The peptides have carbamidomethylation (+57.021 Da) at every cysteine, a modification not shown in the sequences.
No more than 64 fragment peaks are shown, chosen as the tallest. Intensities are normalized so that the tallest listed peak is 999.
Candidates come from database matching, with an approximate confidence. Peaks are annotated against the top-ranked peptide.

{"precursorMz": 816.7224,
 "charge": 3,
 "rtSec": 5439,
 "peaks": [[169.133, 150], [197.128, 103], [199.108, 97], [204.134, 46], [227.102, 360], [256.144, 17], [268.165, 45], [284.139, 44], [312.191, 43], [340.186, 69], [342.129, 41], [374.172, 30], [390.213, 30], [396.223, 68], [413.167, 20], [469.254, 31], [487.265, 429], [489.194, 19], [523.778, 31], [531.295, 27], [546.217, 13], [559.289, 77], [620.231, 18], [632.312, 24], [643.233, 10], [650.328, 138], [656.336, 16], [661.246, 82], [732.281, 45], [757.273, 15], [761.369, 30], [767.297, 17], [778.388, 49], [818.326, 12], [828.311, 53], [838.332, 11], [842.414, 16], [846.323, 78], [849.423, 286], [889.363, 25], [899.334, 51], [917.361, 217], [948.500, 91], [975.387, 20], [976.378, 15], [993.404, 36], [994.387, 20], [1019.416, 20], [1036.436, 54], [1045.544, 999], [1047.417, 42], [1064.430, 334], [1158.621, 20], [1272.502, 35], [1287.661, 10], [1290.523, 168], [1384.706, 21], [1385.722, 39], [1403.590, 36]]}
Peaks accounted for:
ion	m/z
int(PV-CO)	169.133
int(PV)	197.128
int(PE-CO)	199.108
y2	204.134
int(PE)	227.102
int(PW-CO)	256.144
int(PVA)	268.165
int(PW)	284.139
int(PEI)	340.186
int(PED)	342.129
int(FPE)	374.172
y3	390.213
int(PVAQ)	396.223
b4	413.167
y4-H2O	469.254
y4	487.265
int(PEDF)	489.194
int(PEDFG)	546.217
int(PVAQY)	559.289
y5	650.328
int(PVAQYP)	656.336
int(PEDFGD)	661.246
b7	732.281
y6	778.388
a9	818.326
b9-H2O	828.311
b9	846.323
y7	849.423
a10	889.363
b10	917.361
a11	1036.436
y9	1045.544
b11	1064.430
y10	1158.621
b13-H2O	1272.502
y11	1287.661
b13	1290.523
Candidate peptides:
1) APEDFGDGGAFPEIPVAQYPWGK: firm, 99%
Monoisotopic mass: 2447.1434 Da
Mass error: +0.8 ppm
Explained intensity: 87%
Backbone bonds with an ion: 14 of 22
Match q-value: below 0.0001
Neutral mass: 2447.145 Da

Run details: The specimen is from Sordaria macrospora. Recorded for this sample: strain: R19027 (wild type); genotype: wild type; genome: PRJNA391581; material: mycelium; time: 7 days; medium: BMM liquid medium; method: trypsin digestion, pH 8. The digest was prepared with trypsin.